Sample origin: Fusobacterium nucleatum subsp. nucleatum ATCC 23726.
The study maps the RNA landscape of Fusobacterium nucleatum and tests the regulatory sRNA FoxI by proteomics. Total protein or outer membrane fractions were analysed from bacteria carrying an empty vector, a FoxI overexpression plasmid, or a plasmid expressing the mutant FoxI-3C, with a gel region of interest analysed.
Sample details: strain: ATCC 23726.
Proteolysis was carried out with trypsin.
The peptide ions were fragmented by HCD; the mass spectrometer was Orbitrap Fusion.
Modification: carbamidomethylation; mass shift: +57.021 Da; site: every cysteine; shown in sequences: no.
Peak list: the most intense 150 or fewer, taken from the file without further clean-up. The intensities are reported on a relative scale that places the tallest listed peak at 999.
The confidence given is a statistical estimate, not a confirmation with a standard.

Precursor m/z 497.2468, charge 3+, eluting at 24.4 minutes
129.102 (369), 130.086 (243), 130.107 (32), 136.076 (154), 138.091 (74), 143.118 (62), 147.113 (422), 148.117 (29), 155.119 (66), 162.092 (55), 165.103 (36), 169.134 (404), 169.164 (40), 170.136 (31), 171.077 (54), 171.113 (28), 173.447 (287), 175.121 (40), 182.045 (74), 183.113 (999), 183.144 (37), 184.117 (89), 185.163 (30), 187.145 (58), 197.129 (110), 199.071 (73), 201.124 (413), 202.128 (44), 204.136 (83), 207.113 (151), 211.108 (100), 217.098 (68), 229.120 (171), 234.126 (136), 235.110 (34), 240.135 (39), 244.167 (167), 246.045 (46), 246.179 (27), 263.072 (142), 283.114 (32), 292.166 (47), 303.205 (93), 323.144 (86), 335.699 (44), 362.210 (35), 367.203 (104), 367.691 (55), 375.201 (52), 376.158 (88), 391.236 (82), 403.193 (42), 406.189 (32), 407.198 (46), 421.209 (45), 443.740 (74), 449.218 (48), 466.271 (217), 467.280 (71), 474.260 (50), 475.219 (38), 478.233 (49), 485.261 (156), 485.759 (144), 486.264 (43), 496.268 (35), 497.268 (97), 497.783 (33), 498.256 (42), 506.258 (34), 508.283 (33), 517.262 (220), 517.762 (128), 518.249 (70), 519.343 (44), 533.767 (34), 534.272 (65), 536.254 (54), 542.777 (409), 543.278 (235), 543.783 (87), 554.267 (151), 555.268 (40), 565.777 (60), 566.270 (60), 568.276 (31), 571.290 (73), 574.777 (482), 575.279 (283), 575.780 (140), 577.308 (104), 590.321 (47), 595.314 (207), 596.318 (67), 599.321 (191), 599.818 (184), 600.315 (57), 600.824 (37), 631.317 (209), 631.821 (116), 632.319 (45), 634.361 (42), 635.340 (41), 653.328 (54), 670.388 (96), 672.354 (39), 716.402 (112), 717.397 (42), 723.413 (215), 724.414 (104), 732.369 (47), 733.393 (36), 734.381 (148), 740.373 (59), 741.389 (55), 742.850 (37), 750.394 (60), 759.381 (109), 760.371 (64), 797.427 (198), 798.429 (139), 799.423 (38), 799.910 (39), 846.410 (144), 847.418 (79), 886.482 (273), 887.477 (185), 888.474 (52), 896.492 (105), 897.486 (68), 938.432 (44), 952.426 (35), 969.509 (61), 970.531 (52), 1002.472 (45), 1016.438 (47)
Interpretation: EVLDM[Oxidation]YKEYGVK (99%)
Modified residues: oxidation on M5 | Molecular formula: C67H104N14O22S | Monoisotopic mass: 1488.7170 Da | Precursor mass error: +1.0 ppm | Share of listed intensity explained: 47% | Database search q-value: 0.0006 | From protein: 4-phosphoerythronate dehydrogenase (pdxB, D5RE86) | Residues: 62-73 | Taxon: Fusobacterium nucleatum | Residues the ladder does not order: E1-V2, G10-V11
Peak assignments: {"129.10": "y1-H2O", "130.09": "y1-NH3", "130.11": "y1-H2O isotope", "136.08": "imm. Y", "147.11": "y1", "148.12": "y1 isotope", "201.12": "a2", "202.13": "a2 isotope", "211.11": "b2-H2O", "229.12": "b2", "303.21": "y3", "362.21": "y6++", "376.16": "internal-LDM[Oxidation]", "421.21": "internal-YKE", "443.74": "y7++", "466.27": "y4", "478.23": "internal-KEYG", "485.26": "y8-CH4SO++", "485.76": "y8-CH4SO++ isotope", "486.26": "y8-CH4SO++ 2nd isotope", "517.26": "y8++", "517.76": "y8++ isotope", "542.78": "y9-CH4SO++", "543.28": "y9-CH4SO++ isotope", "543.78": "y9-CH4SO++ 2nd isotope", "565.78": "y9-H2O++", "566.27": "y9-NH3++", "574.78": "y9++", "575.28": "y9++ isotope", "575.78": "y9++ 2nd isotope", "577.31": "y5-H2O", "595.31": "y5", "596.32": "y5 isotope", "599.32": "y10-CH4SO++", "599.82": "y10-CH4SO++ isotope", "600.32": "y10-CH4SO++ 2nd isotope", "631.32": "y10++", "631.82": "y10++ isotope", "632.32": "y10++ 2nd isotope", "723.41": "y6", "724.41": "y6 isotope", "886.48": "y7", "969.51": "y8-CH4SO"}